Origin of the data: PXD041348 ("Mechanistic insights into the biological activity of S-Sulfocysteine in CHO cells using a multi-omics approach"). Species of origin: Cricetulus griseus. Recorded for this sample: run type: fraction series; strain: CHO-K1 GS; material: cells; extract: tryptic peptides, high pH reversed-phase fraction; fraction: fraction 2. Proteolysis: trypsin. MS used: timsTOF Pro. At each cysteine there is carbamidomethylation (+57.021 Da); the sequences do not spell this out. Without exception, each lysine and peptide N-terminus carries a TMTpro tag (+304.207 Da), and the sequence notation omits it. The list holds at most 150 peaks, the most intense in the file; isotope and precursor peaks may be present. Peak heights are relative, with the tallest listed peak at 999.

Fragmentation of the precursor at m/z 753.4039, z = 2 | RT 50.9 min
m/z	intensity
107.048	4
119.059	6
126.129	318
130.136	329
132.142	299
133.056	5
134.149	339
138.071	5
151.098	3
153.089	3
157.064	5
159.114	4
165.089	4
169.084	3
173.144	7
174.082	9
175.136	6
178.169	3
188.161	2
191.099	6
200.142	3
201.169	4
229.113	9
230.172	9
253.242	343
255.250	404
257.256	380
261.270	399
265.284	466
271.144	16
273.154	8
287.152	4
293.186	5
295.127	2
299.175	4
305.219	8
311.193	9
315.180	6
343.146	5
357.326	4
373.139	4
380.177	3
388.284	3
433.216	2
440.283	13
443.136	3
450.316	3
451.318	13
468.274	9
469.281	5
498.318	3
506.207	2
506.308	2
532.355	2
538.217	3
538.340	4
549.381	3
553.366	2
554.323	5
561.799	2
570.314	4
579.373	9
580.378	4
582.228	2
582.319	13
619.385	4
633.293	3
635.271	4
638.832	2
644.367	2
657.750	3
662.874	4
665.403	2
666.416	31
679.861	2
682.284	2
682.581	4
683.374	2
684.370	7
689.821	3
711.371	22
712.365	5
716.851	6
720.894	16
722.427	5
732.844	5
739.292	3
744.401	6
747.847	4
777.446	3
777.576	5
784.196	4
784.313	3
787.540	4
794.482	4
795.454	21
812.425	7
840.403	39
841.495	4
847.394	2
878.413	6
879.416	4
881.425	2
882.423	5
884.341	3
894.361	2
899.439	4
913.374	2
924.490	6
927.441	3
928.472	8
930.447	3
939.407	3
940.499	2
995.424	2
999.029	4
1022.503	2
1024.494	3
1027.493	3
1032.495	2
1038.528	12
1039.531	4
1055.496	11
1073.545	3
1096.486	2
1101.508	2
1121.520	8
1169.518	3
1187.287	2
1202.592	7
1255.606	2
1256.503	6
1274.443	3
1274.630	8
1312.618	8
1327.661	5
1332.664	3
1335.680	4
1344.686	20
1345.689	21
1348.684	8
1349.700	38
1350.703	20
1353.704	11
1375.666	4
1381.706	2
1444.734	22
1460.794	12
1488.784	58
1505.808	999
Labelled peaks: [(451.318, "y(1)"), (579.373, "y(2)"), (666.416, "y(3)"), (795.454, "y(4)"), (924.490, "y(5)"), (1038.528, "y(6)"), (468.274, "b(1)"), (582.319, "b(2)"), (711.371, "b(3)"), (840.403, "b(4)"), (927.441, "b(5)"), (1055.496, "b(6)"), (777.446, "y(4)-H2O"), (440.283, "a(1)"), (554.323, "a(2)"), (683.374, "a(3)"), (899.439, "a(5)"), (1027.493, "a(6)"), (744.401, "p-H2O++"), (1505.808, "p"), (126.129, "tag reporter"), (130.136, "tag reporter"), (132.142, "tag reporter"), (134.149, "tag reporter"), (469.281, "b(1) M+1"), (580.378, "y(2) M+1"), (1039.531, "y(6) M+1")]
First choice: YNEESQK
Confidence in the match: very likely, 90%
Alternative assignments: none found
PTMs: only the fixed ones | Theoretical neutral mass: 1504.8019 Da | Order not fixed by the main ion series: none